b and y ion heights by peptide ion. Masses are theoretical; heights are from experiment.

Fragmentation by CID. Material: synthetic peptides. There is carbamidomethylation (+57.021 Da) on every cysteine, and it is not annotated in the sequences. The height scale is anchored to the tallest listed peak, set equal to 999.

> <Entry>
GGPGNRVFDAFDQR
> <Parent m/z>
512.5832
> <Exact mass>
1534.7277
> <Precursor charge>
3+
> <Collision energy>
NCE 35
mz | I | Ion
152.0924 | 2 | y2 2+
175.1190 | 47 | y1
212.1030 | 18 | b3
269.1244 | 80 | b4
270.1379 | 23 | b6 2+
283.1401 | 124 | y4 2+
303.1775 | 895 | y2
318.6586 | 111 | y5 2+
319.6721 | 359 | b7 2+
376.1721 | 92 | y6 2+
383.1674 | 25 | b5
393.2063 | 476 | b8 2+
418.2045 | 531 | y3
449.7063 | 336 | y7 2+
450.7198 | 428 | b9 2+
486.2383 | 999 | b10 2+
539.2685 | 93 | b6
559.7725 | 671 | b11 2+
565.2729 | 859 | y4
577.2911 | 100 | y9 2+
617.2860 | 558 | b12 2+
634.3126 | 167 | y10 2+
636.3100 | 413 | y5
638.3369 | 259 | b7
662.8233 | 612 | y11 2+
681.3153 | 60 | b13 2+
711.3497 | 595 | y12 2+
751.3369 | 677 | y6
785.4053 | 159 | b8
898.4053 | 321 | y7
900.4323 | 96 | b9
971.4694 | 68 | b10
997.4738 | 11 | y8

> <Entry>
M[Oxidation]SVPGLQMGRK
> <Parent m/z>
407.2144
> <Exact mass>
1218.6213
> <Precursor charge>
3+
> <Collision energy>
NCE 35
mz | I | Ion
147.1128 | 23 | y1
152.1106 | 1 | y2 2+
235.0747 | 84 | b2
246.1416 | 30 | y4 2+
303.2139 | 10 | y2
310.1709 | 32 | y5 2+
334.1431 | 125 | b3
360.2354 | 43 | y3
366.7129 | 11 | y6 2+
395.2236 | 396 | y7 2+
431.1959 | 35 | b4
443.7500 | 999 | y8 2+
488.2173 | 87 | b5
491.2759 | 67 | y4
493.2842 | 324 | y9 2+
536.8002 | 265 | y10 2+
537.2651 | 265 | b10 2+
601.3014 | 24 | b6
619.3344 | 15 | y5
729.3600 | 15 | b7
732.4185 | 2 | y6
789.4399 | 3 | y7
860.4005 | 1 | b8

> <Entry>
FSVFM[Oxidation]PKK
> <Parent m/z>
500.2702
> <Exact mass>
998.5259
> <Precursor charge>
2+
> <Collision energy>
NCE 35
mz | I | Ion
147.1128 | 33 | y1
235.1077 | 270 | b2
260.1516 | 2 | y4 2+
275.2078 | 15 | y2
334.1761 | 76 | b3
372.2605 | 293 | y3
383.2200 | 415 | y6 2+
426.7360 | 433 | y7 2+
427.2175 | 433 | b7 2+
481.2445 | 47 | b4
519.2960 | 202 | y4
628.2800 | 117 | b5
666.3643 | 999 | y5
725.3327 | 7 | b6
765.4327 | 862 | y6
852.4648 | 289 | y7
853.4277 | 232 | b7

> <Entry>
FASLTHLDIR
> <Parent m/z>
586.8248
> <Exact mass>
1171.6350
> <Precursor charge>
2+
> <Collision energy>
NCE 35
mz | I | Ion
175.1190 | 22 | y1
219.1128 | 20 | b2
288.2030 | 877 | y2
306.1448 | 31 | b3
327.1901 | 9 | y5 2+
329.1714 | 1 | b6 2+
377.7140 | 17 | y6 2+
403.2299 | 38 | y3
419.2289 | 6 | b4
434.2560 | 22 | y7 2+
443.2269 | 1 | b8 2+
477.7720 | 211 | y8 2+
513.2905 | 50 | y9 2+
516.3140 | 59 | y4
520.2766 | 15 | b5
653.3729 | 178 | y5
657.3355 | 39 | b6
754.4206 | 217 | y6
770.4196 | 46 | b7
867.5047 | 102 | y7
885.4465 | 999 | b8
954.5367 | 71 | y8
998.5306 | 23 | b9
1025.5739 | 3 | y9

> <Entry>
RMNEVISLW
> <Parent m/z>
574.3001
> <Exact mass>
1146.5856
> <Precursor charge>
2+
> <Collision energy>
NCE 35
mz | I | Ion
205.0972 | 450 | y1
266.1208 | 1 | b4 2+
288.1489 | 3 | b2
318.1812 | 104 | y2
372.1971 | 16 | b6 2+
402.1918 | 6 | b3
405.2133 | 263 | y3
415.7131 | 45 | b7 2+
472.2551 | 170 | b8 2+
518.2973 | 122 | y4
531.2344 | 43 | b4
617.3657 | 29 | y5
630.3028 | 148 | b5
743.3868 | 568 | b6
746.4083 | 6 | y6
830.4189 | 169 | b7
860.4512 | 1 | y7
943.5030 | 999 | b8
991.4918 | 3 | y8

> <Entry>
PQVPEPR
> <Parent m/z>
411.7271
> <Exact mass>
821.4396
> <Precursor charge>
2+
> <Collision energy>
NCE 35
mz | I | Ion
175.1190 | 16 | y1
226.1186 | 533 | b2
249.6372 | 15 | y4 2+
272.1717 | 779 | y2
299.1714 | 3 | y5 2+
325.1870 | 704 | b3
363.2007 | 11 | y6 2+
401.2143 | 12 | y3
422.2398 | 6 | b4
498.2671 | 999 | y4
551.2824 | 539 | b5
597.3355 | 545 | y5
648.3351 | 3 | b6
725.3940 | 52 | y6

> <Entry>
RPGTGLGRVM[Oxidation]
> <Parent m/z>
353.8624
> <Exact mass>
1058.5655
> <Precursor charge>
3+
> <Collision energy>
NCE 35
mz | I | Ion
156.0949 | 1 | b3 2+
166.0532 | 44 | y1
206.6188 | 4 | b4 2+
211.1150 | 3 | y3 2+
235.1295 | 48 | b5 2+
239.6257 | 131 | y4 2+
254.1611 | 103 | b2
265.1216 | 48 | y2
291.6715 | 999 | b6 2+
296.1678 | 119 | y5 2+
311.1826 | 22 | b3
320.1823 | 46 | b7 2+
324.6785 | 82 | y6 2+
375.2024 | 8 | y7 2+
398.2328 | 122 | b8 2+
403.7131 | 106 | y8 2+
412.2303 | 62 | b4
421.2228 | 38 | y3
447.7670 | 106 | b9 2+
452.2395 | 15 | y9 2+
469.2518 | 198 | b5
478.2442 | 976 | y4
582.3358 | 47 | b6
591.3283 | 36 | y5
639.3573 | 1 | b7
648.3497 | 16 | y6

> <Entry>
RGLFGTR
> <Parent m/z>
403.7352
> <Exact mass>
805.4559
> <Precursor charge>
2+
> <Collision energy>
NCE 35
mz | I | Ion
175.1190 | 603 | y1
214.1299 | 24 | b2
266.1555 | 6 | b5 2+
276.1666 | 36 | y2
297.1739 | 5 | y5 2+
327.2139 | 143 | b3
333.1881 | 101 | y3
474.2823 | 394 | b4
480.2565 | 246 | y4
531.3038 | 375 | b5
593.3406 | 220 | y5
632.3515 | 699 | b6
650.3621 | 999 | y6

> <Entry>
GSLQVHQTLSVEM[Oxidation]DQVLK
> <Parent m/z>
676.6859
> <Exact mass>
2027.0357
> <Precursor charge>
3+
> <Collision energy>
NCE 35
mz | I | Ion
244.1656 | 8 | y4 2+
258.1448 | 13 | b3
260.1969 | 89 | y2
359.2653 | 74 | y3
375.1967 | 31 | y6 2+
386.2034 | 53 | b4
426.2221 | 11 | b8 2+
439.7180 | 47 | y7 2+
485.2718 | 26 | b5
487.3239 | 62 | y4
489.2522 | 146 | y8 2+
526.2802 | 77 | b10 2+
532.7682 | 147 | y9 2+
575.8144 | 121 | b11 2+
589.3103 | 57 | y10 2+
602.3508 | 251 | y5
622.3307 | 96 | b6
639.8341 | 35 | y11 2+
640.3357 | 999 | b12 2+
703.8634 | 14 | y12 2+
713.8534 | 26 | b13 2+
749.3862 | 211 | y6
750.3893 | 94 | b7
771.3669 | 65 | b14 2+
772.3929 | 37 | y13 2+
821.9271 | 98 | y14 2+
835.3961 | 128 | b15 2+
851.4370 | 59 | b8
878.4288 | 392 | y7
884.9304 | 278 | b16 2+
885.9564 | 95 | y15 2+
941.4724 | 585 | b17 2+
942.4984 | 107 | y16 2+
964.5211 | 126 | b9
977.4972 | 114 | y8
1051.5531 | 48 | b10
1064.5293 | 249 | y9
1150.6215 | 36 | b11
1177.6133 | 13 | y10
1278.6610 | 1 | y11
1279.6641 | 5 | b12
1426.6995 | 4 | b13